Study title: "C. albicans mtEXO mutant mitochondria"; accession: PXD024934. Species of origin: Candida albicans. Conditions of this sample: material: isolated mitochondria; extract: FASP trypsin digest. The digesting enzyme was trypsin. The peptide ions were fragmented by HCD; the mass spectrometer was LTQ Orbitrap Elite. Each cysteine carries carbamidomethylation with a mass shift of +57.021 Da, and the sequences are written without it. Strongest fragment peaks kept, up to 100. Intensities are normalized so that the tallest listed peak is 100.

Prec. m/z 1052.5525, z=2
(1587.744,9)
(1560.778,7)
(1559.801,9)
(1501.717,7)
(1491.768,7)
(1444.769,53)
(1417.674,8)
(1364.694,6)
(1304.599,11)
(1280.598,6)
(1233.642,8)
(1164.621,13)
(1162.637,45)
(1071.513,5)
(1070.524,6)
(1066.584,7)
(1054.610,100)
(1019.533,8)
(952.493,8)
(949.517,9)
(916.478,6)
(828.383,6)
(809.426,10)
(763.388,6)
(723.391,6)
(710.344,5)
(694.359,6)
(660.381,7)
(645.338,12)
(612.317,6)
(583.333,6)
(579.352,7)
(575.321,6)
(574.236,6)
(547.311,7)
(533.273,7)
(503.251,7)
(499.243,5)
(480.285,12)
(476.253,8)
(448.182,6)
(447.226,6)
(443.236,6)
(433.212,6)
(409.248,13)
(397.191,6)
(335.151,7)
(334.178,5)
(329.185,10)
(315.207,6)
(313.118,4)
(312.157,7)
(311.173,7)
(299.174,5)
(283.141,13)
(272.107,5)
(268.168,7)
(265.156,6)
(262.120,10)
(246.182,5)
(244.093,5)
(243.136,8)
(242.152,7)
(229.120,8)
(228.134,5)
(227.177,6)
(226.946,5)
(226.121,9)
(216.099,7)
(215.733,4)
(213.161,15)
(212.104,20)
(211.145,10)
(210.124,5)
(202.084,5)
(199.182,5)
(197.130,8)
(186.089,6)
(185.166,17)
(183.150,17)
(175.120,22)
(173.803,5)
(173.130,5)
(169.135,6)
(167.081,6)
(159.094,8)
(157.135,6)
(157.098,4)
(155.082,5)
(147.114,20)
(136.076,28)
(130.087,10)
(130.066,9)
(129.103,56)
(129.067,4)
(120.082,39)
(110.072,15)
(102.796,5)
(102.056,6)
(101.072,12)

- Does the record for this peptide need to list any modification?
  Negative.

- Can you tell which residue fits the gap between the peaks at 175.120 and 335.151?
  The difference is 160.031, which corresponds to cysteine (C) with carbamidomethylation, residue mass 160.031.

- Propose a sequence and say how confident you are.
  VIEGFNPNAPIYELLVCR, confident

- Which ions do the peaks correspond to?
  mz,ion
102.056,imm(E)
120.082,imm(F)
136.076,imm(Y)
175.120,y1
185.166,a2
213.161,b2
283.141,PNA internal
335.151,y2
447.226,IEGF internal
448.182,EGFN internal
503.251,PIYE internal
547.311,y4
660.381,y5
952.493,y7
1162.637,y9
1444.769,y12